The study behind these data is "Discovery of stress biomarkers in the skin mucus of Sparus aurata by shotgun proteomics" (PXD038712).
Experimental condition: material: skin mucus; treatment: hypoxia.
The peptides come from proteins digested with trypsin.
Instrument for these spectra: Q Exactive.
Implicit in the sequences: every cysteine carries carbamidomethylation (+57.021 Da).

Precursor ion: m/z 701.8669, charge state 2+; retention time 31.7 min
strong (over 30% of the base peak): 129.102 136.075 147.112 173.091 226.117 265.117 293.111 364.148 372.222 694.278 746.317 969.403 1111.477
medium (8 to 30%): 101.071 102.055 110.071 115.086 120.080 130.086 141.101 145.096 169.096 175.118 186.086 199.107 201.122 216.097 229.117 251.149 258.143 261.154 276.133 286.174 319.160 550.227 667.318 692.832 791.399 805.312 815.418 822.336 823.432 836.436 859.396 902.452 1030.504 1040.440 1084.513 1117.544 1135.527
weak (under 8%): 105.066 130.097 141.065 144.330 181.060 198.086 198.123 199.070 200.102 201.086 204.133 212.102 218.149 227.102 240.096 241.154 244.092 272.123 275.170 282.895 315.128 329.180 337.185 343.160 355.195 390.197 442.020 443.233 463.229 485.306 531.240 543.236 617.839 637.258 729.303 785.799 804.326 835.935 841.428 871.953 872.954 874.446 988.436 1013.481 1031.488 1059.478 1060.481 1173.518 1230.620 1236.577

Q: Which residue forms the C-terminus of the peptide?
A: The residue is lysine (K).

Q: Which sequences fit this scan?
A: TALSQSDTNIPQK
Probability correct: 90%

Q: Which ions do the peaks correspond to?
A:
101.071,immonium Q
129.102,y1-H2O
130.086,y1-NH3
145.096,a2
147.112,y1
173.091,b2
258.143,y2-NH3
275.170,y2
286.174,b3
329.180,internal LSQ
355.195,b4-H2O
372.222,y3
485.306,y4
815.418,y7
902.452,y8
1013.481,b10-H2O
1030.504,y9
1031.488,b10
1117.544,y10
1230.620,y11
Probably co-isolated: VENAELPEDEEK, 2+, precursor 701.32. Ions: b2 229.117, b3 343.160, b5 543.236, y6 746.317, y7 859.396, y8 988.436, y9 1059.478, y10 1173.518